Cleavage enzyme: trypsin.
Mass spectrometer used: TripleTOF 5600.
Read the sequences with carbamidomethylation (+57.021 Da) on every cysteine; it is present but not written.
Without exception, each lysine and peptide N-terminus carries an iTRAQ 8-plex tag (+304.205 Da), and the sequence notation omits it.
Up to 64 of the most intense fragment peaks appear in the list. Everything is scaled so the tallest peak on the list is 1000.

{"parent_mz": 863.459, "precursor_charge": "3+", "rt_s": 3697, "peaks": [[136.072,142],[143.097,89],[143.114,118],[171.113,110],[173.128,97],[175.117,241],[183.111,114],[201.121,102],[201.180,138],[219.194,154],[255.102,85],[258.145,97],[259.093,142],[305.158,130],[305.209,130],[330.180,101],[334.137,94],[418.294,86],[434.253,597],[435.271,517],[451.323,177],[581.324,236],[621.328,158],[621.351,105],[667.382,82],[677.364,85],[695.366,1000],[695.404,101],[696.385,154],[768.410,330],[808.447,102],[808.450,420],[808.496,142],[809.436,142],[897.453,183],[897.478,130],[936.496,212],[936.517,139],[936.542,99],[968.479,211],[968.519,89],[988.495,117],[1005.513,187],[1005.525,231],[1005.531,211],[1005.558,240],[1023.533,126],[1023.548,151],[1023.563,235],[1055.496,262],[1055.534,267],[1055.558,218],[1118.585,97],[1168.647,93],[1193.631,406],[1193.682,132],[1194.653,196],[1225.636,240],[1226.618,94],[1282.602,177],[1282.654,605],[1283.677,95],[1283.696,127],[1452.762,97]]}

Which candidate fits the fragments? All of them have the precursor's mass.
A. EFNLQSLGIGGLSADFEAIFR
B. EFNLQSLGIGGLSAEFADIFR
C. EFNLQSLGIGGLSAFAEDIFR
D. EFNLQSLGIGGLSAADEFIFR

Candidate B, EFNLQSLGIGGLSAEFADIFR. Ion matches (b and y): 15 for A, 17 for B, 15 for C and 15 for D.

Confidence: 0.99
Matched peaks: 695.37 is b3, 1282.65 is y12, 434.25 is b1, 435.27 is y3, 808.45 is b4, 1193.63 is b8, 768.41 is y6, 1055.53 is y9, 175.12 is y1, 1225.64 is y11, 581.32 is b2, 1005.53 is b6-H2O, 968.48 is y8, 897.45 is y7, 621.33 is y5, 1023.55 is b6, 936.52 is b5, 305.16 is y2-NH3, 171.11 is internal LG, 258.15 is internal SLG, 1452.76 is y14, 677.36 is b3-H2O, 667.38 is a3